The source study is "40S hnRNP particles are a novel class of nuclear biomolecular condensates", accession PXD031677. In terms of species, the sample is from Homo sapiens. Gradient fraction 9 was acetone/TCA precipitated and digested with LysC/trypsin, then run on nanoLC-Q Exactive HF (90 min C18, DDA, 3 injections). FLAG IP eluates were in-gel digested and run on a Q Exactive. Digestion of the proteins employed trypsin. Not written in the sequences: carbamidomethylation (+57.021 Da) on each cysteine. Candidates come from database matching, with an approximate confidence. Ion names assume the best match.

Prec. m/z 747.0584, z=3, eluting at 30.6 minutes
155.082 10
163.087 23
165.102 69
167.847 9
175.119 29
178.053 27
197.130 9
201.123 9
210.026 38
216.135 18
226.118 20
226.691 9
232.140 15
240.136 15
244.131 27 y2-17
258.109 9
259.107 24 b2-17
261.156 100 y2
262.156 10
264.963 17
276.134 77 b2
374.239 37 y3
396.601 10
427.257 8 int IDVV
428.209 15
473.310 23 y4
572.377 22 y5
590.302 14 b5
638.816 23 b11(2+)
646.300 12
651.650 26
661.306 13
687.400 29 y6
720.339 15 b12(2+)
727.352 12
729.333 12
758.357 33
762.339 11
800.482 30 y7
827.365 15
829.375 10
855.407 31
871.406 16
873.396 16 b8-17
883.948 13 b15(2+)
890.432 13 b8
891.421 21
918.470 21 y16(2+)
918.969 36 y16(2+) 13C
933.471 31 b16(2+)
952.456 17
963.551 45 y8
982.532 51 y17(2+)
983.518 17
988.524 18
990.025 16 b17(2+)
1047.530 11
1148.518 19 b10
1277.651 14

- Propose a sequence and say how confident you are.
  FQKGEGKDEEKYIDVVINK, probability 0.99

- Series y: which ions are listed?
  y2, y3, y4, y5, y6, y7, y8, y16 and y17.

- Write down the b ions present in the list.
  b2, b5, b8, b10, b11, b12, b15, b16 and b17.